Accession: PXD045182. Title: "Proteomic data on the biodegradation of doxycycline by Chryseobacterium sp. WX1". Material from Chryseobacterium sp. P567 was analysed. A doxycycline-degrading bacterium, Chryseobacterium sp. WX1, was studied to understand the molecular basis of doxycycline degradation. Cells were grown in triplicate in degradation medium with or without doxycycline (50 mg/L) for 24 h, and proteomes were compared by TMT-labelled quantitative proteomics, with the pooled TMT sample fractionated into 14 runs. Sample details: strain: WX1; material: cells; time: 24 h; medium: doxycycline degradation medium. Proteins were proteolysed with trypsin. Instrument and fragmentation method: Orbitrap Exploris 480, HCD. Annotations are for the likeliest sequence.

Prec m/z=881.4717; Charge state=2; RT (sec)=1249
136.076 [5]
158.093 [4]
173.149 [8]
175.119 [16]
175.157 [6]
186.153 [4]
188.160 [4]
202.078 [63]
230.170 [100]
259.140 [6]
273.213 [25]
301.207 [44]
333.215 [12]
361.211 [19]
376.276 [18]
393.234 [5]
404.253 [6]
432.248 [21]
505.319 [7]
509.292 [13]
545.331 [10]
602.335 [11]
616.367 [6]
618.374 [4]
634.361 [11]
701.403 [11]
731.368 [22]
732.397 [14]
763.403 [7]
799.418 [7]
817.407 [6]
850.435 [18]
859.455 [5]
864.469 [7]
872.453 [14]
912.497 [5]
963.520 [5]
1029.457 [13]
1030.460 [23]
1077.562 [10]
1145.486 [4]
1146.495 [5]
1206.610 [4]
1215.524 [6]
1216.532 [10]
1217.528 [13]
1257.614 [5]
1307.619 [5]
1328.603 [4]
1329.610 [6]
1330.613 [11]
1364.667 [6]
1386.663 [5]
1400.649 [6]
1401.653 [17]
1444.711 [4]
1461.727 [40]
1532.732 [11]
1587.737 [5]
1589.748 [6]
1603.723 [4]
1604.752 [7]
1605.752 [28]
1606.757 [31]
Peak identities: cleaved tag (230.170) | a1 (273.213) | b1 (301.207) | y1 (376.276) | y2 (505.319) | y3 (634.361) | y11^2 (731.368) | y4 (763.403) | b6 (799.418) | y5 (850.435) | b7 (912.497) | y6 (963.520) | y7 (1077.562) | y8 (1206.610) | b10 (1257.614) | y10 (1364.667) | b11 (1386.663) | y11-NH3 (1444.711) | y11 (1461.727)
Sequence: [TMT6plex]-APGTENLSEEEK[TMT6plex], 0.90
Mass error: +5.1 ppm | Matched intensity: 41% | Termini: one end was not made by the enzyme